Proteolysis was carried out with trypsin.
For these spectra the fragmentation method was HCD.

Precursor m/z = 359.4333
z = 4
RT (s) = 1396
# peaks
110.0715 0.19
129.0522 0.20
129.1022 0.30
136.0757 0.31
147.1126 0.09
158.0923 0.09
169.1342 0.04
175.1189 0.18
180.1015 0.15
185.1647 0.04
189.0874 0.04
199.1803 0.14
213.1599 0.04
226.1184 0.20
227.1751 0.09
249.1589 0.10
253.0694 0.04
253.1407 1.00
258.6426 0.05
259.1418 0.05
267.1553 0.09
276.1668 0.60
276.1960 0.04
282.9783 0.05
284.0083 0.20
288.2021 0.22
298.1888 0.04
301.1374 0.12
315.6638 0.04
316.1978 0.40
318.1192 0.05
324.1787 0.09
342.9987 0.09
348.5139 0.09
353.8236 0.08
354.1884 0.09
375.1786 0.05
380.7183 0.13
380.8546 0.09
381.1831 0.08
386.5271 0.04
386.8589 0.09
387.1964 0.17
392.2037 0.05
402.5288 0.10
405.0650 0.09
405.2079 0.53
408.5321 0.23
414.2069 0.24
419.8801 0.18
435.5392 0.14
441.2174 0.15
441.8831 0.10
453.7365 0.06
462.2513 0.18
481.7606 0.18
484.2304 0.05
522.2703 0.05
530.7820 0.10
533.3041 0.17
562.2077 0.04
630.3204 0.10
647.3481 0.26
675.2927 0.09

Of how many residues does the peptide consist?
It has 11 residues.

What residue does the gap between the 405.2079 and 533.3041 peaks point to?
The gap amounts to 128.0962; the matching residue is lysine (K) at residue mass 128.0950.

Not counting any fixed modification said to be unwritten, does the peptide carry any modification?
Yes. The peptide carries the following: oxidation on M2.

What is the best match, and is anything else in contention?
LM[Oxidation]NHYINKETR
Match probability: 99%
Could also be: n/a

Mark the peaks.
Imm-H: 110.0715
Imm-Y: 136.0757
y1-NH3: 158.0923
y1: 175.1189
y4-NH3 2+: 258.6426
y2-NH3: 259.1418
y4 2+: 267.1553
y2: 276.1668
y5-NH3 2+: 315.6638
y5 2+: 324.1787
y8 3+: 354.1884
y6 2+: 380.7183
b9 3+: 387.1964
y9 3+: 392.2037
y3: 405.2079
y10 3+: 441.2174
y7-NH3 2+: 453.7365
y7 2+: 462.2513
y8-NH3 2+: 522.2703
y8 2+: 530.7820
y4: 533.3041
int(M[Oxidation]NHY): 562.2077
y5-NH3: 630.3204
y5: 647.3481
b5: 675.2927

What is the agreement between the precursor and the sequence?
Calc. m/z 359.4344, error -3.1 ppm.